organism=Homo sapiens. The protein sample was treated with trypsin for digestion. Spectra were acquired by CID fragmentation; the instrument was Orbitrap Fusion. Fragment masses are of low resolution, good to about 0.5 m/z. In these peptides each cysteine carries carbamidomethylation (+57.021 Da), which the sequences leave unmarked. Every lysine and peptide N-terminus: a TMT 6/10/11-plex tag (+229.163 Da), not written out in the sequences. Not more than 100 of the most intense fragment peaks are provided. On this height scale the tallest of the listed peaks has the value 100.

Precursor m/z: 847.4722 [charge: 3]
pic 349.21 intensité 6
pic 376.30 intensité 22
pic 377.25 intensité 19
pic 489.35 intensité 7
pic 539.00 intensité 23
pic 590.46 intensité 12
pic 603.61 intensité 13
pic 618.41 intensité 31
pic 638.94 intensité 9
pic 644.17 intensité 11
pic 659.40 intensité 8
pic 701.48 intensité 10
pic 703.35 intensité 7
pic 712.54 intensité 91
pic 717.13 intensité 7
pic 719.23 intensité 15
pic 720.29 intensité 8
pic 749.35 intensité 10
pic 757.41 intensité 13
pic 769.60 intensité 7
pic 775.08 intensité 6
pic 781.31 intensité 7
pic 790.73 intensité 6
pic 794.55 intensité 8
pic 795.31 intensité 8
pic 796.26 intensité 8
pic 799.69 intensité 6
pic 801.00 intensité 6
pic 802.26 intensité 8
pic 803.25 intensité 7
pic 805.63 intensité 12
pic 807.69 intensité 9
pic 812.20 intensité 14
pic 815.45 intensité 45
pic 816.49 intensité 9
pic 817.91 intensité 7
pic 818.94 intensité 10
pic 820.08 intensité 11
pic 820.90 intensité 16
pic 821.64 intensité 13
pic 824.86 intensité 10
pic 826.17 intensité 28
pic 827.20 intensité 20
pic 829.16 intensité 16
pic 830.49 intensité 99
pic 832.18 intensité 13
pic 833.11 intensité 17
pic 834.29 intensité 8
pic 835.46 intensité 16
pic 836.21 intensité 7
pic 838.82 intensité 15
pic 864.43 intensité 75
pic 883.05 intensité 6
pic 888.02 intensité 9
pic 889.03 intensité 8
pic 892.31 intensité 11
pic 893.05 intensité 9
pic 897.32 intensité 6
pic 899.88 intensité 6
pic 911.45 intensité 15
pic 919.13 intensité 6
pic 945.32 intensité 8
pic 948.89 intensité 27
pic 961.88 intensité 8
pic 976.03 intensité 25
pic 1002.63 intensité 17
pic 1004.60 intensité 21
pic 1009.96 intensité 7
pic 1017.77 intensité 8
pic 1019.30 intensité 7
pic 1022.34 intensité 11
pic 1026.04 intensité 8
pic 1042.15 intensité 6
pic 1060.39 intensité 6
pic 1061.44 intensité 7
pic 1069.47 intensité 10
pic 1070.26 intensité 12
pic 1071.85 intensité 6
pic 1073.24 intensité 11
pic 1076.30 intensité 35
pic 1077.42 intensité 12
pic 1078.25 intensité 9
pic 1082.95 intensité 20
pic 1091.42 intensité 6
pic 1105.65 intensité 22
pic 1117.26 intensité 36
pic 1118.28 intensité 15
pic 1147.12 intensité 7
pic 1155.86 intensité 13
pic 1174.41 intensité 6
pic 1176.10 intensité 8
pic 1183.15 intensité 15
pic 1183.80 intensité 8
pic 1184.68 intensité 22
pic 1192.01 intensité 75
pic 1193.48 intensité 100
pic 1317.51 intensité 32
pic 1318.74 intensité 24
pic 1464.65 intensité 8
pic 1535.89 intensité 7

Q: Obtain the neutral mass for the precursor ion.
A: The expression (m/z − 1.00728) × 3 evaluates to 2539.395 Da.

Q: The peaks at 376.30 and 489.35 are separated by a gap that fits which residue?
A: Gap of 113.05 observed, consistent with residue mass 113.08 for leucine or isoleucine (L/I).

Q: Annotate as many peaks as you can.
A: 376.30 is y1 +K, 489.35 is y2 +L, 590.46 is y3 +T, 719.23 is y4 +E, 1076.30 is y5 +K, 539.00 is y5++, 638.94 is y7++ +AE, 712.54 is y8++ +F, 892.31 is y11++ +MND, 948.89 is y12++ +L, 1070.26 is y14++ +NQ, 1105.65 is y15++ +A, 644.17 is b4, 757.41 is b5 +L, 1117.26 is b8 +MND, 1464.65 is b11 +FAE, 911.45 is b12++ +K, 976.03 is b13++ +E, 1082.95 is b15++ +TL, 703.35 is y8-H2O++, 817.91 is y10-H2O++, 1317.51 is b10-H2O, 659.40 is b10-H2O++, 720.29 is y4 isotope, 1077.42 is y5 isotope, 1118.28 is b8 isotope

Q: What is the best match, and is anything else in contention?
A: TANQLMNDFAEKETLK
Reliability: 99%

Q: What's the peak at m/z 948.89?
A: m/z 948.89 = y12++; the last 12 residues (LMNDFAEKETLK), charge 2+.

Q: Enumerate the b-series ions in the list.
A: b4, b5, b8, b11, b12, b13 and b15.